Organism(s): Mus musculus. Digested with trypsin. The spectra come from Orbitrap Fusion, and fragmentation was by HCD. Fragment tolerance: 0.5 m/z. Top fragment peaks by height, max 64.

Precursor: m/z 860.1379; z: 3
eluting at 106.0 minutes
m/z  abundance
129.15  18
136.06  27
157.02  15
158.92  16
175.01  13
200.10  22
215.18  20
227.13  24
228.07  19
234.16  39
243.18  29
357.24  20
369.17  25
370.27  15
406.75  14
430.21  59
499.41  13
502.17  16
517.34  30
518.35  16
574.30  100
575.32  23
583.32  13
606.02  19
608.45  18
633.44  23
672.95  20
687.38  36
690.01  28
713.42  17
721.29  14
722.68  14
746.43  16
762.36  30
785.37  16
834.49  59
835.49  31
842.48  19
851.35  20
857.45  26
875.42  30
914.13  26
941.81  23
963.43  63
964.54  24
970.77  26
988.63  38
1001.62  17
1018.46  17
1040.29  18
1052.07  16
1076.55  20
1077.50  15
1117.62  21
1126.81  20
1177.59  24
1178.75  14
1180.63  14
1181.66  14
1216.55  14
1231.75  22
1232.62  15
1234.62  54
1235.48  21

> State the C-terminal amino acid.
Lysine, K.

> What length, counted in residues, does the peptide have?
Residues: 23.

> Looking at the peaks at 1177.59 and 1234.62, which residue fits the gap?
The gap is 57.03, which matches glycine (G), residue mass 57.02.

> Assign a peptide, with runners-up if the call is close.
* ELYKEVLLENLGTLEFLGSPVSK (0.99)

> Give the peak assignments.
  136.06 imm Y
  215.18 a2
  234.16 y2
  243.18 b2
  430.21 y4
  517.34 y5
  574.30 y6
  575.32 y6 M+1
  672.95 b11++
  687.38 y7
  762.36 b6
  834.49 y8
  835.49 y8 M+1
  857.45 b7-H2O
  875.42 b7
  963.43 y9
  964.54 y9 M+1
  988.63 b8
  1076.55 y10
  1077.50 y10 M+1
  1117.62 b9
  1177.59 y11
  1178.75 y11 M+1
  1231.75 b10
  1232.62 b10 M+1
  1234.62 y12
  1235.48 y12 M+1

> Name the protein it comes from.
Zinc finger with KRAB and SCAN domains 16 (Zkscan16, A2ALW2), residues 193 to 215.

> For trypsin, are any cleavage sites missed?
1 in total, after K4.